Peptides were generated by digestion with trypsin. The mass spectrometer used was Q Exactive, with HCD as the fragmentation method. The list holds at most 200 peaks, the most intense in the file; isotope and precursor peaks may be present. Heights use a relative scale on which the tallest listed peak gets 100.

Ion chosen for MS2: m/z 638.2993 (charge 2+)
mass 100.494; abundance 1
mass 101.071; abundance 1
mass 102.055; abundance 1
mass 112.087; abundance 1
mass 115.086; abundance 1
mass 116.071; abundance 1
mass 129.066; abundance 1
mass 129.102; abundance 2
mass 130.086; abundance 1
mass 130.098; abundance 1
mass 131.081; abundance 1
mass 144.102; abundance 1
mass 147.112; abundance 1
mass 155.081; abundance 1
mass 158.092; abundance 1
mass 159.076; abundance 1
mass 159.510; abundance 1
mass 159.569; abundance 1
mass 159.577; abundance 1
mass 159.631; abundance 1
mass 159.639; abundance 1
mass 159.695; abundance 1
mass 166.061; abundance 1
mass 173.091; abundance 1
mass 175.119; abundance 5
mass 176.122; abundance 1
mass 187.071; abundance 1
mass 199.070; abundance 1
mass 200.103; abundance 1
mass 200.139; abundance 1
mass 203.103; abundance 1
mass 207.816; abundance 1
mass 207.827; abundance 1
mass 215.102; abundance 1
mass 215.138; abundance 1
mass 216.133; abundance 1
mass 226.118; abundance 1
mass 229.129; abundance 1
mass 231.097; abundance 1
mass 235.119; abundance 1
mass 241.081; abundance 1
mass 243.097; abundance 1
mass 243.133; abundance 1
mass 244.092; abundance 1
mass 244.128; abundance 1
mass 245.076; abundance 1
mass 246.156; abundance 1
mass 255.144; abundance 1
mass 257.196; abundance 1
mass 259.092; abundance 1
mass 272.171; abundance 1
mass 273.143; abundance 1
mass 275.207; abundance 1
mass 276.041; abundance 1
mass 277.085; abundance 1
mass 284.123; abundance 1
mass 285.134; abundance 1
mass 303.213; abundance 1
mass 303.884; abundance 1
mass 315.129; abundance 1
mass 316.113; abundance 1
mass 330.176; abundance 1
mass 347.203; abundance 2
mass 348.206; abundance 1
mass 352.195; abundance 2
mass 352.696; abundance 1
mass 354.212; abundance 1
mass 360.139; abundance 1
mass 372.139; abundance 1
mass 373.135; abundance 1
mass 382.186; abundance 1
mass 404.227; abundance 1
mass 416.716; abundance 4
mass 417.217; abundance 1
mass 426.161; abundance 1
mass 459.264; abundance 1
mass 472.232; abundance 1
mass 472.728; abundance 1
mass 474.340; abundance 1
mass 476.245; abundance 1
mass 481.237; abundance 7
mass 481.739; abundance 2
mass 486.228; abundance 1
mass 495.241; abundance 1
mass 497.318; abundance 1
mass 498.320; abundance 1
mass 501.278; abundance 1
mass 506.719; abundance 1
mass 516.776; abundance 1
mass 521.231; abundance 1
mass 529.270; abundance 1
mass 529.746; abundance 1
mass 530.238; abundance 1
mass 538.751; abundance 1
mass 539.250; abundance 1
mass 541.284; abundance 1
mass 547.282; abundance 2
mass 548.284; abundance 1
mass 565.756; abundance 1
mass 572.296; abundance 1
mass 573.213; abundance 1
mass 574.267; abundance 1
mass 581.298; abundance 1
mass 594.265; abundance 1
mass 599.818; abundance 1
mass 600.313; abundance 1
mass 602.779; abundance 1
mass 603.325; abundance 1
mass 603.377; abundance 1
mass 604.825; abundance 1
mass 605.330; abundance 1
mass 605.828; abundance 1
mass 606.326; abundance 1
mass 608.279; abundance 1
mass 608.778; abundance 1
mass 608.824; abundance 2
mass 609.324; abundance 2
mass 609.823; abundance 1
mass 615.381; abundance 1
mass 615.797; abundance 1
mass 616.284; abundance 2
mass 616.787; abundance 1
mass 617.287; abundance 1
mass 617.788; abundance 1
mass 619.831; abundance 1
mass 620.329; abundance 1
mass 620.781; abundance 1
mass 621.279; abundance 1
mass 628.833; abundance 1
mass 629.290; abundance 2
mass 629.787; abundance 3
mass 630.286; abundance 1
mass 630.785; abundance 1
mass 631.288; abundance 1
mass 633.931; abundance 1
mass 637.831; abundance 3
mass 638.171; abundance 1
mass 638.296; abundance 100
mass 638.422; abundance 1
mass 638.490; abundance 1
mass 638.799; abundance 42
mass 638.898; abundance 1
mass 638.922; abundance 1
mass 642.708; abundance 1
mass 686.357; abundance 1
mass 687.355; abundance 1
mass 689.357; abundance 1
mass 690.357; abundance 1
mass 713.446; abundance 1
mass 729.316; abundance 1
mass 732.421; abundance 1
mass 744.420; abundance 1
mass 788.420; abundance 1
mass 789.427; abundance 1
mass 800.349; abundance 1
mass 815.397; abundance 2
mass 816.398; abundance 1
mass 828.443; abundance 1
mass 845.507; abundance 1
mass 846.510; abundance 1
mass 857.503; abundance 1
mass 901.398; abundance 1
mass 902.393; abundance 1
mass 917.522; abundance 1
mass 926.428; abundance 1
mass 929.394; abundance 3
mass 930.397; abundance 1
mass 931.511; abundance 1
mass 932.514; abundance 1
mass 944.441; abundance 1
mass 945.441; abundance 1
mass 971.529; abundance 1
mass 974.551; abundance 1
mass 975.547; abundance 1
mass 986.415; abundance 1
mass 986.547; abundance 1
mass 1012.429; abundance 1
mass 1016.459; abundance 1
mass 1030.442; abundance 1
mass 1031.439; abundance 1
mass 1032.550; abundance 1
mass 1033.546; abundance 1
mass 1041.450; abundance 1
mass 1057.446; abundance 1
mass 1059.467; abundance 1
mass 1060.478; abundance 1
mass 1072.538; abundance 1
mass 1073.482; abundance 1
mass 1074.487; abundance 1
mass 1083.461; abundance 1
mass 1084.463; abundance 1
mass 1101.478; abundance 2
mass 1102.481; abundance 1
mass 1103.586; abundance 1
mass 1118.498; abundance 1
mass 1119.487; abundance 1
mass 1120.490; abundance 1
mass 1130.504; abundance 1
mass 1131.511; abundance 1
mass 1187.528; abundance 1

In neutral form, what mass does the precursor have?
1274.584 Da, which is the difference m/z − 1.00728 multiplied by 2.

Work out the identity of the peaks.
101.071 -> a2+, 102.055 -> imm E, 112.087 -> imm R-NH3, 129.066 -> b2+, 155.081 -> int TA-H2O, 158.092 -> y1-NH3+, 159.076 -> int AD-CO, 173.091 -> int TA, 175.119 -> y1+, 176.122 -> y1+ iso1, 187.071 -> int AD, 200.103 -> b3+, 203.103 -> int ET-CO, 229.129 -> y2-NH3+, 231.097 -> int ET, 241.081 -> int EE-H2O, 244.092 -> int GAD, 245.076 -> int DE, 246.156 -> y2+, 259.092 -> int EE, 315.129 -> b4+, 316.113 -> int ADE, 330.176 -> y3-NH3+, 347.203 -> y3+, 348.206 -> y3+ iso1, 352.195 -> y6++, 352.696 -> y6++ iso1, 373.135 -> int GADE, 416.716 -> y7++, 417.217 -> y7++ iso1, 426.161 -> b5-H2O+, 472.232 -> y8-H2O++, 472.728 -> y8-NH3++, 476.245 -> y4+, 481.237 -> y8++, 481.739 -> y8++ iso1, 486.228 -> int EERA, 506.719 -> b10-H2O++, 529.270 -> y5-H2O+, 529.746 -> y9-H2O++, 530.238 -> y9-NH3++, 538.751 -> y9++, 539.250 -> y9++ iso1, 547.282 -> y5+, 548.284 -> y5+ iso1, 565.756 -> y10-NH3++, 573.213 -> b6+, 574.267 -> y10++, 594.265 -> y11-NH3++, 602.779 -> y11++, 629.290 -> precursor-H2O++, 629.787 -> precursor-NH3++, 630.286 -> precursor-NH3++ iso1, 630.785 -> precursor-NH3++ iso2, 631.288 -> precursor-NH3++ iso3, 638.296 -> precursor++, 638.799 -> precursor++ iso1, 686.357 -> y6-NH3+, 687.355 -> y6-NH3+ iso1, 729.316 -> b7+, 800.349 -> b8+, 815.397 -> y7-NH3+, 816.398 -> y7-NH3+ iso1, 901.398 -> a9+, 929.394 -> b9+, 930.397 -> b9+ iso1, 944.441 -> y8-NH3+, 945.441 -> y8-NH3+ iso1, 1012.429 -> b10-H2O+, 1030.442 -> b10+, 1031.439 -> b10+ iso1, 1059.467 -> y9-NH3+, 1060.478 -> y9-NH3+ iso1, 1073.482 -> a11+, 1074.487 -> a11+ iso1, 1083.461 -> b11-H2O+, 1084.463 -> b11-H2O+ iso1, 1101.478 -> b11+, 1102.481 -> b11+ iso1, 1130.504 -> y10-NH3+, 1131.511 -> y10-NH3+ iso1, 1187.528 -> y11-NH3+

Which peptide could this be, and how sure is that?
AGADEERAETAR, 99%

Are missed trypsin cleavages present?
missed=1; after R7.

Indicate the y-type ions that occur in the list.
y1, y2, y3, y4, y5, y6, y7, y8, y9, y10 and y11.

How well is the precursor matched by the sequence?
The calculated m/z is 638.2998, so the error is -0.8 ppm.